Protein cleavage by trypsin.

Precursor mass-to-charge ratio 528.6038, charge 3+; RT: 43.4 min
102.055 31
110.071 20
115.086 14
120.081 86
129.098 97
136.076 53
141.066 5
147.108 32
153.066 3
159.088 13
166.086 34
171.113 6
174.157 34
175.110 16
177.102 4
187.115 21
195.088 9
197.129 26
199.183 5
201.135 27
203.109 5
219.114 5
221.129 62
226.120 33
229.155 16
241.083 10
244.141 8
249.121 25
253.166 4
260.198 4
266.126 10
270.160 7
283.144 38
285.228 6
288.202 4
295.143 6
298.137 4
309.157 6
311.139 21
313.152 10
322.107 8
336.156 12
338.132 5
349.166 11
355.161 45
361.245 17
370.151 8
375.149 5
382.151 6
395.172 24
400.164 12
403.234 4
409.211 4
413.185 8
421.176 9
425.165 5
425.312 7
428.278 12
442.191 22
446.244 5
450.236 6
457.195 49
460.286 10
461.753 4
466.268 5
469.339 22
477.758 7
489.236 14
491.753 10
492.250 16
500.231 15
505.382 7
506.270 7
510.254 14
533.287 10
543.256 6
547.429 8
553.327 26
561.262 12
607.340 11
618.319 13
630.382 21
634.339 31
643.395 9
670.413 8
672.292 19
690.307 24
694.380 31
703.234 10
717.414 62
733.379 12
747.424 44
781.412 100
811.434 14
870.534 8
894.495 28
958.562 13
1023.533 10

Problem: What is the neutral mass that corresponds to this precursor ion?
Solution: 1582.790 Da, which is the difference m/z − 1.00728 multiplied by 3.

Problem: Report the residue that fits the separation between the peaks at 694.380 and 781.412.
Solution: The separation is 87.032, consistent with serine (S) at residue mass 87.032.

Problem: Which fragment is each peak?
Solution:
m/z 361.245: y3
m/z 607.340: y5
m/z 694.380: y6
m/z 781.412: y7
m/z 894.495: y8
m/z 1023.533: y9
m/z 249.121: b2
m/z 336.156: b3
m/z 561.262: b5
m/z 690.307: b6
m/z 630.382: y6-CH4SO
m/z 717.414: y7-CH4SO
m/z 733.379: y13-NH3(2+)
m/z 543.256: b5-H2O
m/z 672.292: b6-H2O
m/z 221.129: a2
m/z 313.152: int. SPQ
m/z 322.107: int. SSM[Oxidation]
m/z 355.161: int. PQE
m/z 421.176: int. SSM[Oxidation]V
m/z 442.191: int. SPQE
m/z 102.055: imm E
m/z 120.081: imm F

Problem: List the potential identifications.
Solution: TFSPQEISSM[Oxidation]VLTK (0.99)

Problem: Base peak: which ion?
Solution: mz=781.412; ion=y7; description=the last 7 residues (SSMVLTK), charge 1+

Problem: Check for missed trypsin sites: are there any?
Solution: No, none.

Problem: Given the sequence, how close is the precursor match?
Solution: The calculated m/z equals 528.6044; accordingly, the error equals -1.1 ppm.

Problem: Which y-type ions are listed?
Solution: y3, y5, y6, y7, y8 and y9.